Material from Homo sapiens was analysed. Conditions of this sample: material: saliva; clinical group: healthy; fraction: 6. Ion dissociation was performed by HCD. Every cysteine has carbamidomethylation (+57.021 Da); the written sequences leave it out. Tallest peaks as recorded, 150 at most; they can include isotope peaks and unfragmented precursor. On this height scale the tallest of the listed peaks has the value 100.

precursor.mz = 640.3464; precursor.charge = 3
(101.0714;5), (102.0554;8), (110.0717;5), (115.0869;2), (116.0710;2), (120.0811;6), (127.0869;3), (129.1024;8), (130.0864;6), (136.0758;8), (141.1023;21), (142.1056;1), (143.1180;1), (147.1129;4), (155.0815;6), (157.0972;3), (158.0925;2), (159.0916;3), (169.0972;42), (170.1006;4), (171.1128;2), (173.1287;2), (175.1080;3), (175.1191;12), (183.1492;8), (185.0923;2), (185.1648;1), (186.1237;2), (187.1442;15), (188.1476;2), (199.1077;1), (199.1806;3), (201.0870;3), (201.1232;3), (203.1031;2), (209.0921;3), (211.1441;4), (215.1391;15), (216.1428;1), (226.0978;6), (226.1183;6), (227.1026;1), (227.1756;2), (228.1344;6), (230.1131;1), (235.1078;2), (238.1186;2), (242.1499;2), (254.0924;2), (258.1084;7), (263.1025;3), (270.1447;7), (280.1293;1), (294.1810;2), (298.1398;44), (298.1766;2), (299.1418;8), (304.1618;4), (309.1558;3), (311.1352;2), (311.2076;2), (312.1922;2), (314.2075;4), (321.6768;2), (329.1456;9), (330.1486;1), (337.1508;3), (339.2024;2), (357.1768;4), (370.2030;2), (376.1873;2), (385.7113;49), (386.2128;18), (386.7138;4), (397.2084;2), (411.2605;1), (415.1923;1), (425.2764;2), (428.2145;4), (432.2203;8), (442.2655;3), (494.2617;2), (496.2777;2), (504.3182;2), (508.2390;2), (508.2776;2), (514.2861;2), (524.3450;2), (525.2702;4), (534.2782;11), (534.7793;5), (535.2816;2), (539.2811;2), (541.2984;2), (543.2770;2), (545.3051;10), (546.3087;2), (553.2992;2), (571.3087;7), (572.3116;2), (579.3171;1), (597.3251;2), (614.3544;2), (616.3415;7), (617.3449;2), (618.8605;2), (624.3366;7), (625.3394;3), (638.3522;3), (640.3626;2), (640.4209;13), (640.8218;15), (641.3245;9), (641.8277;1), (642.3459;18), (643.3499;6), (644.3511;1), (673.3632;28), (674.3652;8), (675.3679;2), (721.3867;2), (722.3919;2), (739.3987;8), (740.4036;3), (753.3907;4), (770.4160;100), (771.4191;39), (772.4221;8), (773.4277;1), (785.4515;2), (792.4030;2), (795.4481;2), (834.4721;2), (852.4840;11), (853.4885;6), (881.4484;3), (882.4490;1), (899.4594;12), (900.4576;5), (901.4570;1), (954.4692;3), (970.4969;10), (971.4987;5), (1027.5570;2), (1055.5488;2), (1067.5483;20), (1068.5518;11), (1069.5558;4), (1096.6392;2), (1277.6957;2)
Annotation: y1 +R (175.1191), y2 +E (304.1618), y3 +Q (432.2203), y4 +L (545.3051), y5 +A (616.3415), y6 +G (673.3632), y7 +P (770.4160), y7^2 (385.7113), y8 +E (899.4594), y9 +A (970.4969), y10 +P (1067.5483), y10^2 (534.2782), y12 +PI (1277.6957), b2 +TL (215.1391), b3 +V (314.2075), b4 +Q (442.2655), b5 +E (571.3087), b6 +A (642.3459), b7 +P (739.3987), b8 +I (852.4840), y1-17 (158.0925), y3-17 (415.1923), y7-17 (753.3907), y8-18 (881.4484), y10-18^2 (525.2702), b5-18 (553.2992), b6-18 (624.3366), b7-18 (721.3867), b8-18 (834.4721), a2 (187.1442), a6 (614.3544), internal PG-28 (127.0869), internal AP-28 (141.1023), internal PG (155.0815), internal AP (169.0972), internal PI-28 (183.1492), internal EP-28 (199.1077), internal EA (201.0870), internal EP-18 (209.0921), internal PI (211.1441), internal PGA (226.1183), internal EP (227.1026), internal VQ (228.1344), internal QE-28 (230.1131), internal LQ (242.1499), internal QE (258.1084), internal EAP-18 (280.1293), internal EAP (298.1398), internal QEA-18 (311.1352), internal QEA (329.1456), internal PGAL (339.2024), internal VQE (357.1768), internal VQEA (428.2145), internal PIPAE (508.2776), Imm-Q (101.0714), Imm-E (102.0554), internal AP-28+i (142.1056), internal AP+i (170.1006), a2+i (188.1476), b2+i (216.1428), internal EAP+i (299.1418), internal QEA+i (330.1486), y7^2+i (386.2128), y7^2+2i (386.7138), y10^2+i (534.7793), y10^2+2i (535.2816), y4+i (546.3087), b5+i (572.3116), y5+i (617.3449), b6-18+i (625.3394), b6+i (643.3499), b6+2i (644.3511), y6+i (674.3652), y6+2i (675.3679), b7-18+i (722.3919), b7+i (740.4036), y7+i (771.4191), y7+2i (772.4221), y7+3i (773.4277), b8+i (853.4885), y8-18+i (882.4490), y8+i (900.4576), y8+2i (901.4570), y9+i (971.4987), y10+i (1068.5518), y10+2i (1069.5558)
Proposed peptides:
- TLVQEAPIPAEPGALQER, 0.99
Calculated monoisotopic mass: 1918.0160 Da | Error: +0.7 ppm | Source protein: Envoplakin (EVPL, Q92817) | Protein's organism: Homo sapiens | Measured neutral mass: 1918.017 Da | Residues whose order the peaks leave open: T1-L2